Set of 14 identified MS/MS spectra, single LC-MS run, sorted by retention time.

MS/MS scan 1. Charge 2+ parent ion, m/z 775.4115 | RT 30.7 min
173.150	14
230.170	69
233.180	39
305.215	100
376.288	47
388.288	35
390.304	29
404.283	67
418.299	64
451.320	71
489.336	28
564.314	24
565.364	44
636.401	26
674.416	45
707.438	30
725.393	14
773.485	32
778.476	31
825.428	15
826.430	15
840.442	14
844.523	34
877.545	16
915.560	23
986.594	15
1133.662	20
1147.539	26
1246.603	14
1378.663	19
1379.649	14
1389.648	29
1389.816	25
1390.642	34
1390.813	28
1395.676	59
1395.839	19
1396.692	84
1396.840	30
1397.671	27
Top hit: [TMTpro]-VC[Carbamidomethyl]FNC[Carbamidomethyl]NK[TMTpro] (confident)
Ions assigned: whole tag at 305.215 | a1 at 376.288 | b1 at 404.283 | y1 at 451.320 | b2 at 564.314 | y2 at 565.364 | y3 at 725.393 | b4 at 825.428 | b4 isotope at 826.430
Likely interfering peptide: [TMTpro]-IAGQVAAANK[TMTpro]/2 at m/z 775.98, with b2 at 489.336 | y3 at 636.401 | b4 at 674.416 | y4 at 707.438 | b5 at 773.485 | y5 at 778.476 | b6 at 844.523 | y6 at 877.545 | b7 at 915.560 | b8 at 986.594 | y9 at 1133.662

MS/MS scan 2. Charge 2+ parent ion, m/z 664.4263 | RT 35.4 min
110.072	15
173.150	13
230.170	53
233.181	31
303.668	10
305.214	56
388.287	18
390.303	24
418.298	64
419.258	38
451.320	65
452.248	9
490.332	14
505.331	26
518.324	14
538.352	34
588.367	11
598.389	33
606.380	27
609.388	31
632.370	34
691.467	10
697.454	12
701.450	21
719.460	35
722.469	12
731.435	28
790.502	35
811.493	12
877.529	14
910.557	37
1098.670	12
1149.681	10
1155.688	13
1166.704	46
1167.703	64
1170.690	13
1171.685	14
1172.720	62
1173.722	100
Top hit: [TMTpro]-LSTLASK[TMTpro] (confident)
Ions assigned: whole tag at 305.214 | a1 at 390.303 | b1 at 418.298 | y1 at 451.320 | b2 at 505.331 | y2 at 538.352 | b3-H2O at 588.367 | b3 at 606.380 | y3 at 609.388 | a4 at 691.467 | b4-H2O at 701.450 | b4 at 719.460 | y4 at 722.469 | b5 at 790.502 | b6 at 877.529 | y6 at 910.557

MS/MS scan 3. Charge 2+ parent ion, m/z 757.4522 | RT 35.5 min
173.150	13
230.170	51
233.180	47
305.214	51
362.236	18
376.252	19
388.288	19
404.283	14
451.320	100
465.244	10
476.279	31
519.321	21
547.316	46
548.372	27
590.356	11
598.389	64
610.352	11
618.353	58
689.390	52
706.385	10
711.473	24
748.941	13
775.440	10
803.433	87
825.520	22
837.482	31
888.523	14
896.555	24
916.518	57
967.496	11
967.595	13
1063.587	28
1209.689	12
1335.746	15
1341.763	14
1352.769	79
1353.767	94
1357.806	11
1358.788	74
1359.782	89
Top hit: [TMTpro]-GNAAANIFK[TMTpro] (confident)
Ions assigned: whole tag at 305.214 | b1 at 362.236 | y1 at 451.320 | b2 at 476.279 | a3 at 519.321 | b3 at 547.316 | a4 at 590.356 | y2 at 598.389 | b4 at 618.353 | b5 at 689.390 | y3 at 711.473 | p-NH3 2+ at 748.941 | a6 at 775.440 | b6 at 803.433 | y4 at 825.520 | a7 at 888.523 | y5 at 896.555 | b7 at 916.518 | y6 at 967.595 | b8 at 1063.587

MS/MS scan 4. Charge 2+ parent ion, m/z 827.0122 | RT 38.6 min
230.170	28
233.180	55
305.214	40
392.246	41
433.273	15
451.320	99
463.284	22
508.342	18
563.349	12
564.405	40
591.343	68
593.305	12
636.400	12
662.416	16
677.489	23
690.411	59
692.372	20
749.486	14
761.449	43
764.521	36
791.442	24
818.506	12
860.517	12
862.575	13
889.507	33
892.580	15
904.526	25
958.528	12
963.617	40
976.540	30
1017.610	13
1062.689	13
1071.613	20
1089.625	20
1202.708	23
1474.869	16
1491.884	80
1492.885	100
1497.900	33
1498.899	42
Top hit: [TMTpro]-SAQVAQSLLK[TMTpro] (confident)
Ions assigned: whole tag at 305.214 | b1 at 392.246 | y1 at 451.320 | b2 at 463.284 | a3 at 563.349 | y2 at 564.405 | b3 at 591.343 | a4 at 662.416 | y3 at 677.489 | b4 at 690.411 | b5 at 761.449 | y4 at 764.521 | p-NH3 2+ at 818.506 | b6 at 889.507 | y5 at 892.580 | b7-H2O at 958.528 | y6 at 963.617 | b7 at 976.540 | y7 at 1062.689 | b8-H2O at 1071.613 | b8 at 1089.625 | b9 at 1202.708

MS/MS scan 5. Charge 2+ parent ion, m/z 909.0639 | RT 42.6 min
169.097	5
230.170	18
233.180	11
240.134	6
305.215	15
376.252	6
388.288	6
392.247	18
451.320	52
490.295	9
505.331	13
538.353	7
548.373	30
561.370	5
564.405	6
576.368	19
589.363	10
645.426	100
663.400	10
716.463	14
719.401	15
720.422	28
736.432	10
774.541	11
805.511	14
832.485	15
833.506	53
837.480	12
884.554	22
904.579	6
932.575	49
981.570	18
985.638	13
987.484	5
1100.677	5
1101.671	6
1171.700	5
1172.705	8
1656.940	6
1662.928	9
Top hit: [TMTpro]-GQTQIPNPLLK[TMTpro] (confident)
Ions assigned: whole tag at 305.215 | y1 at 451.320 | b2 at 490.295 | y2 at 564.405 | b4 at 719.401 | y4 at 774.541 | b5 at 832.485 | y6 at 985.638

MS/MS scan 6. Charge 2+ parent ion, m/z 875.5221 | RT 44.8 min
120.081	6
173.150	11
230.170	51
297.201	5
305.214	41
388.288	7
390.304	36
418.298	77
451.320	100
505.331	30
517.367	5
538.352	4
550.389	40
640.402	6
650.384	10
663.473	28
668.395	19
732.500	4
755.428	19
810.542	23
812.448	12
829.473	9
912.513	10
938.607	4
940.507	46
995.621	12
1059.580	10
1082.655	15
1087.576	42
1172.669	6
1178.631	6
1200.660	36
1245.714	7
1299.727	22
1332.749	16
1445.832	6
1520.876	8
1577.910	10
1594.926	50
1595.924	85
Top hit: [TMTpro]-ISYSGQFLVK[TMTpro] (confident)
Ions assigned: immonium F at 120.081 | whole tag at 305.214 | a1 at 390.304 | b1 at 418.298 | y1 at 451.320 | b2 at 505.331 | y2 at 550.389 | a3 at 640.402 | b3-H2O at 650.384 | y3 at 663.473 | b3 at 668.395 | b4 at 755.428 | y4 at 810.542 | b5 at 812.448 | a6 at 912.513 | y5 at 938.607 | b6 at 940.507 | y6 at 995.621 | a7 at 1059.580 | y7 at 1082.655 | b7 at 1087.576 | a8 at 1172.669 | b8 at 1200.660 | y8 at 1245.714 | b9 at 1299.727 | y9 at 1332.749

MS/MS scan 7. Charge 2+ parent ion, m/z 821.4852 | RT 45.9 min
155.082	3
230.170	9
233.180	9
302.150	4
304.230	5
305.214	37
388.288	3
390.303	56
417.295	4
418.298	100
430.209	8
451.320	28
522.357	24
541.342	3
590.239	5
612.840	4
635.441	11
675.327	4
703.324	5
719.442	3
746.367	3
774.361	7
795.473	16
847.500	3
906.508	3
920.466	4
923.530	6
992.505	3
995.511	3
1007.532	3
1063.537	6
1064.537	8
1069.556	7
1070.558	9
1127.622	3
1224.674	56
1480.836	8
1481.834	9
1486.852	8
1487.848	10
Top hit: [TMTpro]-IPGFQC[Carbamidomethyl]LAK[TMTpro] (confident)
Ions assigned: internal PG at 155.082 | internal PGF at 302.150 | whole tag at 305.214 | a1 at 390.303 | b1 at 418.298 | internal PGFQ at 430.209 | y1 at 451.320 | y2 at 522.357 | internal PGFQC[Carbamidomethyl] at 590.239 | y8 2+ at 612.840 | y3 at 635.441 | internal PGFQC[Carbamidomethyl]L at 703.324 | b4 at 719.442 | y4 at 795.473 | b5 at 847.500 | y5-NH3 at 906.508 | y5 at 923.530 | b6 at 1007.532 | y7 at 1127.622 | y8 at 1224.674

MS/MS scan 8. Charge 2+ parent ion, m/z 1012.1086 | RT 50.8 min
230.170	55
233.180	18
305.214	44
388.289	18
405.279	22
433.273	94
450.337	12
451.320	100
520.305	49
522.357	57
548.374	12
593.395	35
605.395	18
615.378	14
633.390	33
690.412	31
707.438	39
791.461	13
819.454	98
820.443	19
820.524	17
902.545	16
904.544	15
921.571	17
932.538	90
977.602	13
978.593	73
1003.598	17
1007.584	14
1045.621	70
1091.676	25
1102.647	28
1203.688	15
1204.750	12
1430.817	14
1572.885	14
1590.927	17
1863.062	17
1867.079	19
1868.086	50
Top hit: [TMTpro]-QSLGELIGTLNAAK[TMTpro] (confident)
Ions assigned: whole tag at 305.214 | a1 at 405.279 | b1 at 433.273 | y1 at 451.320 | b2 at 520.305 | y2 at 522.357 | y3 at 593.395 | a3 at 605.395 | b3-H2O at 615.378 | b3 at 633.390 | b4 at 690.412 | y4 at 707.438 | a5 at 791.461 | b5 at 819.454 | y5 at 820.524 | y6-NH3 at 904.544 | y6 at 921.571 | b6 at 932.538 | y7 at 978.593 | p-NH3 2+ at 1003.598 | b7 at 1045.621 | y8 at 1091.676 | b8 at 1102.647 | b9 at 1203.688 | y9 at 1204.750 | b11 at 1430.817 | b13 at 1572.885 | y13 at 1590.927

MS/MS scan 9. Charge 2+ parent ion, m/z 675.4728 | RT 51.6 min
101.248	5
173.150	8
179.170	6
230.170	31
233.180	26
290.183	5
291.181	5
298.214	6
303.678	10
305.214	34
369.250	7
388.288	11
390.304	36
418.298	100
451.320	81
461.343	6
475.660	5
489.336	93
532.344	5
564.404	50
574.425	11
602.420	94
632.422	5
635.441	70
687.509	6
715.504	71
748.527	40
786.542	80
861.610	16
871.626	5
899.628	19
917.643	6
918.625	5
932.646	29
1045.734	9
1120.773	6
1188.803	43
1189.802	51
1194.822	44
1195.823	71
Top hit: [TMTpro]-LALLALK[TMTpro] (confident)
Ions assigned: internal ALL at 298.214 | whole tag at 305.214 | internal ALLA at 369.250 | a1 at 390.304 | b1 at 418.298 | y1 at 451.320 | a2 at 461.343 | b2 at 489.336 | y2 at 564.404 | a3 at 574.425 | b3 at 602.420 | y3 at 635.441 | a4 at 687.509 | b4 at 715.504 | y4 at 748.527 | b5 at 786.542 | y5 at 861.610 | a6 at 871.626 | b6 at 899.628 | y6 at 932.646

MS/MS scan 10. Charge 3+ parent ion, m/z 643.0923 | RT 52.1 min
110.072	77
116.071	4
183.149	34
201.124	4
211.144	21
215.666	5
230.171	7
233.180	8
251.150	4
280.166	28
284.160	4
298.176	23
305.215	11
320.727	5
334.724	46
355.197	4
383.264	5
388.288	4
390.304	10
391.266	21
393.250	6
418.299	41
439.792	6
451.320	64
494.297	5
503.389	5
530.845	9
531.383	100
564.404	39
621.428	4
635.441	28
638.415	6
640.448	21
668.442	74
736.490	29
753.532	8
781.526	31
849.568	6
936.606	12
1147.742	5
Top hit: [TMTpro]-LLHLPLSLTALK[TMTpro] (confident)
Ions assigned: immonium H at 110.072 | internal LP-CO at 183.149 | internal LS at 201.124 | internal LP at 211.144 | internal LH at 251.150 | internal PLS-H2O at 280.166 | internal PLS at 298.176 | whole tag at 305.215 | b3 2+ at 334.724 | a1 at 390.304 | b4 2+ at 391.266 | b1 at 418.299 | b5 2+ at 439.792 | y1 at 451.320 | a2 at 503.389 | b7-H2O 2+ at 530.845 | b2 at 531.383 | y2 at 564.404 | y3 at 635.441 | a3 at 640.448 | b3 at 668.442 | y4 at 736.490 | a4 at 753.532 | b4 at 781.526 | y5 at 849.568 | y6 at 936.606

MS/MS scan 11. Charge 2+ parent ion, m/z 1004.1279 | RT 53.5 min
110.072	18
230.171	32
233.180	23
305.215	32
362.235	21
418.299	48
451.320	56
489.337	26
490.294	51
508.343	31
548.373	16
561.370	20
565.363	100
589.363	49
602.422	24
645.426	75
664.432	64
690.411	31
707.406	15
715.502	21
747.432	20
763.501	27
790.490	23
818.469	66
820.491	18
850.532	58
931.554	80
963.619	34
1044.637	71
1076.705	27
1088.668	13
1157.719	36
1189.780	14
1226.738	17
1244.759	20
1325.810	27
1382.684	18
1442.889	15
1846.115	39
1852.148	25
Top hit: [TMTpro]-GQVTGALLLSVVGGK[TMTpro] (confident)
Ions assigned: whole tag at 305.215 | b1 at 362.235 | y1 at 451.320 | b2 at 490.294 | y2 at 508.343 | a3 at 561.370 | y3 at 565.363 | b3 at 589.363 | y4 at 664.432 | b4 at 690.411 | b5 at 747.432 | y5 at 763.501 | b6 at 818.469 | y6 at 850.532 | b7 at 931.554 | y7 at 963.619 | b8 at 1044.637 | y8 at 1076.705 | b9 at 1157.719 | y9 at 1189.780 | b10-H2O at 1226.738 | b10 at 1244.759 | b11-H2O at 1325.810 | b12 at 1442.889

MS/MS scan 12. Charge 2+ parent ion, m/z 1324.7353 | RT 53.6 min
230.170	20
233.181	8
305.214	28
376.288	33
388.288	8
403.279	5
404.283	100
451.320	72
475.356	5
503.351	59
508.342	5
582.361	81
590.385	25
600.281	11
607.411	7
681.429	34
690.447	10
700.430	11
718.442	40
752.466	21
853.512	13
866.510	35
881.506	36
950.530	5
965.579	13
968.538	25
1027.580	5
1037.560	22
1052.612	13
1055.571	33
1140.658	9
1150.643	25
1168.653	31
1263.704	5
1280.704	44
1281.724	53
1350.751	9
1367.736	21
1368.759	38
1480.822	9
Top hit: [TMTpro]-VVSQYSSLLSPMSVNAVMK[TMTpro] (confident)
Ions assigned: whole tag at 305.214 | a1 at 376.288 | b1 at 404.283 | y1 at 451.320 | a2 at 475.356 | b2 at 503.351 | y2 at 582.361 | b3 at 590.385 | internal PMSVNA at 600.281 | y3 at 681.429 | a4 at 690.447 | b4-H2O at 700.430 | b4 at 718.442 | y4 at 752.466 | a5 at 853.512 | y5 at 866.510 | b5 at 881.506 | b6-H2O at 950.530 | y6 at 965.579 | b6 at 968.538 | a7 at 1027.580 | b7-H2O at 1037.560 | y7 at 1052.612 | b7 at 1055.571 | a8 at 1140.658 | b8-H2O at 1150.643 | b8 at 1168.653 | y9 at 1280.704 | b10-H2O at 1350.751 | y10 at 1367.736 | b10 at 1368.759 | y11 at 1480.822

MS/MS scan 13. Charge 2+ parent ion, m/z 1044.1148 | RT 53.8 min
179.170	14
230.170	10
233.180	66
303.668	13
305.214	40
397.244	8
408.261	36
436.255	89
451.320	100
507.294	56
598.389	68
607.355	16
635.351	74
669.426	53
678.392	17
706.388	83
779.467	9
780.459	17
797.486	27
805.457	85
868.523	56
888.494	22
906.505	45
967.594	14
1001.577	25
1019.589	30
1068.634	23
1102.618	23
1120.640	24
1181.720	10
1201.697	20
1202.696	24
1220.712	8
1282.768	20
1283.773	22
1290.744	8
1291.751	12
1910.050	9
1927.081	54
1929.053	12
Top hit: [TMTpro]-MAQAVTLTVAQAFK[TMTpro] (confident)
Ions assigned: whole tag at 305.214 | a1 at 408.261 | b1 at 436.255 | y1 at 451.320 | b2 at 507.294 | y2 at 598.389 | a3 at 607.355 | b3 at 635.351 | y3 at 669.426 | a4 at 678.392 | b4 at 706.388 | y4-NH3 at 780.459 | y4 at 797.486 | b5 at 805.457 | y5 at 868.523 | b6-H2O at 888.494 | b6 at 906.505 | y6 at 967.594 | b7-H2O at 1001.577 | b7 at 1019.589 | y7 at 1068.634 | b8-H2O at 1102.618 | b8 at 1120.640 | y8 at 1181.720 | b9-H2O at 1201.697 | b9-H2O isotope at 1202.696 | y9 at 1282.768 | y9 isotope at 1283.773 | b10 at 1290.744 | b10 isotope at 1291.751

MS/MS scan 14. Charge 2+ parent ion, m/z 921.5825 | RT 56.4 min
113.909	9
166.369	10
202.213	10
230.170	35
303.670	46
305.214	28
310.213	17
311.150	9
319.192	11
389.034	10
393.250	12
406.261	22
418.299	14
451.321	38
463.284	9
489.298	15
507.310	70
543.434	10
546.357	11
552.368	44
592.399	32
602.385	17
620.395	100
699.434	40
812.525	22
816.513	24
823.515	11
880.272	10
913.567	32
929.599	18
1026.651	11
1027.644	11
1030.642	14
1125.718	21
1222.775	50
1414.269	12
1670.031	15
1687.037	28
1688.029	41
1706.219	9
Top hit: [TMTpro]-TTLPVLTLFTK[TMTpro] (confident)
Ions assigned: whole tag at 305.214 | internal LPV at 310.213 | b1 at 406.261 | y1 at 451.321 | b2-H2O at 489.298 | b2 at 507.310 | y2 at 552.368 | a3 at 592.399 | b3-H2O at 602.385 | b3 at 620.395 | y3 at 699.434 | y4 at 812.525 | b5 at 816.513 | y5 at 913.567 | b6 at 929.599 | y6 at 1026.651 | b7 at 1030.642 | y7 at 1125.718 | y8 at 1222.775

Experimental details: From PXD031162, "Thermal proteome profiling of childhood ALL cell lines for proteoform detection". The biological source of the sample is Homo sapiens. Thermal proteome profiling of 20 childhood B cell precursor acute lymphoblastic leukemia cell lines was used to detect functional proteoform groups from peptide melting curves and to link proteoform thermal stability to drug sensitivity. Each TMTpro 16-plex set combines eight heating temperatures (41–63 °C) of two cell lines and was deeply fractionated by HiRIEF before LC-MS/MS. Experimental condition: material: cells; health: childhood B cell precursor acute lymphoblastic leukemia; extract: soluble protein after heat treatment; fraction: 56. Protease for the digest: trypsin. The instrument in this experiment was Q Exactive HF; ions were fragmented by HCD.